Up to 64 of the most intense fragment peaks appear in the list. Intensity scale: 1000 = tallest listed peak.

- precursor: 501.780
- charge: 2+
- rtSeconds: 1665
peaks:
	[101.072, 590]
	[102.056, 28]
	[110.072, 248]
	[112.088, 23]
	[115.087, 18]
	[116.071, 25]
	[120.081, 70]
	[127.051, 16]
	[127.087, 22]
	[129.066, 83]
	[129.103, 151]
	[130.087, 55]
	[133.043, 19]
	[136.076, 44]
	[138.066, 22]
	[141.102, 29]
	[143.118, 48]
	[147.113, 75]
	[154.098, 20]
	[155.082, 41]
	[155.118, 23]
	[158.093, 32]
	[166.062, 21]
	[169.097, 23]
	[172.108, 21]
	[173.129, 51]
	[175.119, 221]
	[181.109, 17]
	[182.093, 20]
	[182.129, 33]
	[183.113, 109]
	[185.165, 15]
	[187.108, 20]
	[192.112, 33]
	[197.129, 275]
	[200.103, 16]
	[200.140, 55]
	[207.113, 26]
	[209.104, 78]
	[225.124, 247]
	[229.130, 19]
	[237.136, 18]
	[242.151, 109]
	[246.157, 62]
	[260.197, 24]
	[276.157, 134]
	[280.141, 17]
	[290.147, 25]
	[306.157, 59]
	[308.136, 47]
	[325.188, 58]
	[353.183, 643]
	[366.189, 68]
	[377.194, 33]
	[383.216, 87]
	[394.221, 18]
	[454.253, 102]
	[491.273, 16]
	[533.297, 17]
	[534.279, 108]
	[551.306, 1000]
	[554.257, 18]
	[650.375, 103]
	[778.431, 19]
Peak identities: 101.072: imm(Q), 110.072: imm(H), 112.088: imm(R-NH3), 141.102: int(PA-CO), 158.093: y1-NH3+, 169.097: int(PA), 175.119: y1+, 181.109: int(AH-CO), 197.129: a2+, 207.113: b2-H2O+, 209.104: int(AH), 225.124: b2+, 229.130: y2-NH3+, 242.151: int(LQ), 246.157: y2+, 276.157: y5++, 280.141: int(AHA), 306.157: int(PAH), 325.188: a3+, 353.183: b3+, 366.189: y3-NH3+, 377.194: int(PAHA), 383.216: y3+, 454.253: y4+, 534.279: y5-NH3+, 551.306: y5+, 650.375: y6+, 778.431: y7+
Proposed peptides:
1) (pyro)-QLQVPAHAR: confident, 99%
Elemental formula: C44H71N15O12 | Calculated monoisotopic mass: 1001.5407 Da | Explained intensity: 77% | Bonds covered: 7 of 8 | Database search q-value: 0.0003 | Observed mass: 1001.545 Da | Residues the ladder does not order: Q1-L2

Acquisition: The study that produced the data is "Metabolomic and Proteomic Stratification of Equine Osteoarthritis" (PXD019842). Derived from Equus caballus. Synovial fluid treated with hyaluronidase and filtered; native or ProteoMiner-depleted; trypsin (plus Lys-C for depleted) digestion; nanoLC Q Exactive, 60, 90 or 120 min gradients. Sample details: material: synovial fluid; extract: native (no depletion). Enzyme: trypsin. MS instrument: Q Exactive.